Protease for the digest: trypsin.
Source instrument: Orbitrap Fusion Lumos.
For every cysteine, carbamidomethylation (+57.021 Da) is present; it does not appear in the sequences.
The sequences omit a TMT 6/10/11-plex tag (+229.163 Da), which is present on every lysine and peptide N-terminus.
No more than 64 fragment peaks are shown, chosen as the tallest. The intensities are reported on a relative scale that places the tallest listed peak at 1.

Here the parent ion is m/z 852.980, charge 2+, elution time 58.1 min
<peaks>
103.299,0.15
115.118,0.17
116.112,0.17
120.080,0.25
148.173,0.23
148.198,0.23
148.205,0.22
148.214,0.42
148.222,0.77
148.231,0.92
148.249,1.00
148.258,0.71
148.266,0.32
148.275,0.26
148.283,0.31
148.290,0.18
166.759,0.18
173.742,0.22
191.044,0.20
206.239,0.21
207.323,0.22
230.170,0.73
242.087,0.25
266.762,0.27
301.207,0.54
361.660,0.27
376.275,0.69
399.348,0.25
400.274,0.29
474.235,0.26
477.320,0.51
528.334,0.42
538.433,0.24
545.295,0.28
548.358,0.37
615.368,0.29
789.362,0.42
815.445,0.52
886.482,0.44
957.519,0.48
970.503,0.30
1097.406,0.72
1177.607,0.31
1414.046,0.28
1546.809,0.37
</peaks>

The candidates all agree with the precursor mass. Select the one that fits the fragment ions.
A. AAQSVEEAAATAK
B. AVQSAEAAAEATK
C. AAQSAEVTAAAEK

B
Matches among the b and y ions: 4 for A, 10 for B and 3 for C.

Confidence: 0.99
Matched peaks: 376.275 y1 +K, 477.320 y2 +T, 548.358 y3 +A, 301.207 b1 +A, 400.274 b2 +V, 528.334 b3 +Q, 615.368 b4 +S, 815.445 b6 +AE, 886.482 b7 +A, 957.519 b8 +A, 230.170 whole tag